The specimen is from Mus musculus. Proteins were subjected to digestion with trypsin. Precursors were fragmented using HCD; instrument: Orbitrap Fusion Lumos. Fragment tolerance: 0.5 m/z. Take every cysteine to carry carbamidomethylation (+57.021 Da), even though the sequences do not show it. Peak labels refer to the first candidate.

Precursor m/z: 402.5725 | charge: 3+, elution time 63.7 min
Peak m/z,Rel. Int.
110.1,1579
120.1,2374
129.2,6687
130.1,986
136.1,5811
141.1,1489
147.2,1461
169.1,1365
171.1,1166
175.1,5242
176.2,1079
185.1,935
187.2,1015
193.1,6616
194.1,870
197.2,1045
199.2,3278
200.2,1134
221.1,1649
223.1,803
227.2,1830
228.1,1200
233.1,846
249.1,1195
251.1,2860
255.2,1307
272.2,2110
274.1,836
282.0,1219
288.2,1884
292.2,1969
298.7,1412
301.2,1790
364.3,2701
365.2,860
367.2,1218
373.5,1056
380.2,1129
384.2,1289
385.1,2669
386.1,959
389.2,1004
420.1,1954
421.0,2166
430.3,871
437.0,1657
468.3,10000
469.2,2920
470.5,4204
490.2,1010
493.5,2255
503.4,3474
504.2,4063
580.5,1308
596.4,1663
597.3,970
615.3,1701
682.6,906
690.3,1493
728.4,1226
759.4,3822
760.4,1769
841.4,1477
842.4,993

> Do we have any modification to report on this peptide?
No reportable modification.

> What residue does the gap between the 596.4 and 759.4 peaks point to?
Difference 163.0, in line with tyrosine (Y) (residue mass 163.1).

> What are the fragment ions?
m/z 175.1: y1
m/z 272.2: y2
m/z 468.3: y4
m/z 596.4: y5
m/z 298.7: y5(2+)
m/z 759.4: y6
m/z 380.2: y6(2+)
m/z 437.0: y7(2+)
m/z 493.5: y8(2+)
m/z 221.1: b2
m/z 255.2: y2-NH3
m/z 193.1: a2
m/z 136.1: immonium Y
m/z 469.2: y4+i
m/z 760.4: y6+i

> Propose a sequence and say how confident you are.
GYLIYKPVPR
Confidence: near certain
Other candidates: none found